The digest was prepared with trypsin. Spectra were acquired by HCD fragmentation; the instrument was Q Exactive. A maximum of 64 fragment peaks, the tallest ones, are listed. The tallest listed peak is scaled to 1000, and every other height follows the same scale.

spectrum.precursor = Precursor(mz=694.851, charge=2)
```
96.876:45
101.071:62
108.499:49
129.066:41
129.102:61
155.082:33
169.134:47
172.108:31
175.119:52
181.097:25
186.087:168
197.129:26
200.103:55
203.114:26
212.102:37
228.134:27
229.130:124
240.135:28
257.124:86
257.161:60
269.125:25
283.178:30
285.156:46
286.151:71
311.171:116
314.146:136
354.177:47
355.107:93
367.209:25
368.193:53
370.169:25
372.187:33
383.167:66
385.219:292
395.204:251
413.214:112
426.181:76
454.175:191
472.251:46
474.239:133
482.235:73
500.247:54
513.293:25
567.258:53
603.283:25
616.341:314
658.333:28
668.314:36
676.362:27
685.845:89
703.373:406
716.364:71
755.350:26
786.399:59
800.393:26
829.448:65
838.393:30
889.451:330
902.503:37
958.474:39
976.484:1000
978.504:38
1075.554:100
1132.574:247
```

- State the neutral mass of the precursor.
  It comes to 1387.687 Da, via (m/z − 1.00728) × 2.

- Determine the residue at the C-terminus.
  Arginine, symbol R.

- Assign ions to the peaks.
  175.119: y1, 616.341: y6, 703.373: y7, 889.451: y8, 976.484: y9, 1075.554: y10, 1132.574: y11, 129.066: b2, 186.087: b3, 257.124: b4, 314.146: b5, 413.214: b6, 500.247: b7, 958.474: y9-H2O, 395.204: b6-H2O, 482.235: b7-H2O, 668.314: b8-H2O, 755.350: b9-H2O, 101.071: a2, 229.130: a4, 286.151: a5, 385.219: a6, 472.251: a7, 685.845: parent-H2O²⁺, 200.103: int(AGA), 228.134: int(AGV), 285.156: int(GAGV)

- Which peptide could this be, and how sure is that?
  GAGAGVSWSPSSGLR (0.99)

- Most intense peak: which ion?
  m/z 976.484, ion y9, the last 9 residues (SWSPSSGLR), charge 1+.

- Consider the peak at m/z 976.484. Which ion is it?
  The peak at m/z 976.484 comes from y9, that is, the last 9 residues (SWSPSSGLR), charge 1+.

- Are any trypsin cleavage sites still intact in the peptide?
  It has none.

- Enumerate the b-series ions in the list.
  b2, b3, b4, b5, b6 and b7.